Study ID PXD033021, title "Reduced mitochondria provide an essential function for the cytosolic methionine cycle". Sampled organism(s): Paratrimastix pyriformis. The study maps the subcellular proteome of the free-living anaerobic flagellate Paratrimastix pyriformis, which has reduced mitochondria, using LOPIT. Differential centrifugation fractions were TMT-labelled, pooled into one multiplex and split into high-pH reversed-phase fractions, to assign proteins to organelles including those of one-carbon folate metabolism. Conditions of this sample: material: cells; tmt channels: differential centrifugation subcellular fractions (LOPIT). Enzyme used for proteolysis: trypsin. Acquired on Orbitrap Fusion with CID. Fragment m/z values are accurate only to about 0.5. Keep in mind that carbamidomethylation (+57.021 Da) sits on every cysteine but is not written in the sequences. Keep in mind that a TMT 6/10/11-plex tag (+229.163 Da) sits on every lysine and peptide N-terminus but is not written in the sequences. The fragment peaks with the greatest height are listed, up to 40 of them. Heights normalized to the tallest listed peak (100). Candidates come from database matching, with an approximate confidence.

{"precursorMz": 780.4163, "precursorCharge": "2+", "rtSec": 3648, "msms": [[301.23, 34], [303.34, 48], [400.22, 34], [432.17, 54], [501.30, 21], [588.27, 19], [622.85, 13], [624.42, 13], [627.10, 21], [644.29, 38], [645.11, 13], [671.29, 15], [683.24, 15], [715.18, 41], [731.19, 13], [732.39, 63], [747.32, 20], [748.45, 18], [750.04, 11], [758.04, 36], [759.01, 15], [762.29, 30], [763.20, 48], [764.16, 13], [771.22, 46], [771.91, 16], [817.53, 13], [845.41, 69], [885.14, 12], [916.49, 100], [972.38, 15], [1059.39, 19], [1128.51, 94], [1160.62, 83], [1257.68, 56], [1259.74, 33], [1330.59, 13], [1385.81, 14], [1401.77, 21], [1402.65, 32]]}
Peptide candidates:
  AVTSSGIAPDEQR 99%
Modifications: only the fixed ones
Formula: C62[13C]4H111N18[15N]O24
Precursor mass error: +1.7 ppm
Explained intensity: 73%
Backbone bonds with an ion: 11 of 12
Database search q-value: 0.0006
Protein match: Uncharacterized protein (PAPYR_4271, A0ABQ8US37)
Location: 177-189
Protein's organism: Paratrimastix pyriformis
Precursor neutral mass: 1558.818 Da
Fragment ions: 301.23 is b1 | 303.34 is y2 | 400.22 is b2 | 432.17 is y3 | 501.30 is b3 | 588.27 is b4 | 627.10 is y5-NH3 | 644.29 is y5 | 645.11 is y5 M+1 | 715.18 is y6 | 732.39 is b6 | 771.22 is precursor-H2O++ | 817.53 is a7 | 845.41 is b7 | 885.14 is y8 | 916.49 is b8 | 972.38 is y9 | 1059.39 is y10 | 1128.51 is b10 | 1160.62 is y11 | 1257.68 is b11 | 1259.74 is y12 | 1385.81 is b12